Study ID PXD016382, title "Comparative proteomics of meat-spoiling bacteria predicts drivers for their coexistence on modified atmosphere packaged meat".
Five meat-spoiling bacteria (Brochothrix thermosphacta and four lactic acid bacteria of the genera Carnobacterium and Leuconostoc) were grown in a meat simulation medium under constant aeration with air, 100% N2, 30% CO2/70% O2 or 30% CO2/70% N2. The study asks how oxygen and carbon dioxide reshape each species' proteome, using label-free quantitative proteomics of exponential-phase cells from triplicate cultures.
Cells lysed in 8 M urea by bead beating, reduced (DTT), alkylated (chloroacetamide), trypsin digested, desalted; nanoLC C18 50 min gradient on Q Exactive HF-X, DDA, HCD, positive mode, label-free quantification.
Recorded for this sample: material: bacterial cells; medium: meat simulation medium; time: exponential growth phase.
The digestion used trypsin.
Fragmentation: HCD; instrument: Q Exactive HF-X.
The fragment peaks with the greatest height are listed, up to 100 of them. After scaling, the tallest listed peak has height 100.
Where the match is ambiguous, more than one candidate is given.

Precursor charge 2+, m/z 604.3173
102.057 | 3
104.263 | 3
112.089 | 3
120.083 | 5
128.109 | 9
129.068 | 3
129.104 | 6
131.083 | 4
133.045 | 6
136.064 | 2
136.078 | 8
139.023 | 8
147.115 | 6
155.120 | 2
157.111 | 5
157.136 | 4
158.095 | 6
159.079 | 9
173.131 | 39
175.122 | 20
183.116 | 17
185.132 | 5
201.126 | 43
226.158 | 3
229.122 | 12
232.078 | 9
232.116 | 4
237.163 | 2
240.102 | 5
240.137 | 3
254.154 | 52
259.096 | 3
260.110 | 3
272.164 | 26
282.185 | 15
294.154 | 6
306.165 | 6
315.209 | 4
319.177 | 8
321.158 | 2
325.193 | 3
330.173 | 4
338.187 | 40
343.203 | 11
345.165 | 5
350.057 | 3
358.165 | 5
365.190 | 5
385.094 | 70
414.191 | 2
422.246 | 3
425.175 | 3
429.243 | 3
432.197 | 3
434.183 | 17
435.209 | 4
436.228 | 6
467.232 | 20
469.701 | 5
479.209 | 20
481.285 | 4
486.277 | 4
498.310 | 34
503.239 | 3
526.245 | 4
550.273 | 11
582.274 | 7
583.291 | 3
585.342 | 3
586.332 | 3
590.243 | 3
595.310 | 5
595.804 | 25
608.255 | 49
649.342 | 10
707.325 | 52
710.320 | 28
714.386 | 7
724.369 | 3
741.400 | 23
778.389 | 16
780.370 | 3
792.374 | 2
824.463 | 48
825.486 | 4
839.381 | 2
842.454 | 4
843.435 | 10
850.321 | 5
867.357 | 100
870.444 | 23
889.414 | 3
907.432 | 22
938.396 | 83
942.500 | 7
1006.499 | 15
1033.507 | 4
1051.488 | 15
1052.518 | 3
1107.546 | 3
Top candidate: VTVEEVNAAM(+15.99)K as its M+1 isotope (strong, 90%)
Modifications: oxidation on M10 | Molecular formula: C50H87N13O19S | Calculated mass: 1205.5962 Da | Matched intensity: 21% | Order taken from the database: none
Annotation: 147.115 -> y1 | 294.154 -> y2 | 365.190 -> y3 | 436.228 -> y4 | 550.273 -> y5 | 649.342 -> y6 | 778.389 -> y7 | 907.432 -> y8 | 1006.499 -> y9 | 1107.546 -> y10 | 201.126 -> b2 | 429.243 -> b4 | 129.104 -> y1-H2O | 486.277 -> y5-CH4SO | 585.342 -> y6-CH4SO | 714.386 -> y7-CH4SO | 843.435 -> y8-CH4SO | 889.414 -> y8-H2O | 942.500 -> y9-CH4SO | 183.116 -> b2-H2O | 282.185 -> b3-H2O | 173.131 -> a2 | 102.057 -> immonium E
Likely interfering peptide: RLIDGADEYR, 2+, precursor 604.31. Ions: 175.122 -> y1 | 338.187 -> y2 | 467.232 -> y3 | 498.310 -> b4 | 710.320 -> y6 | 741.400 -> b7 | 870.444 -> b8 | 1033.507 -> b9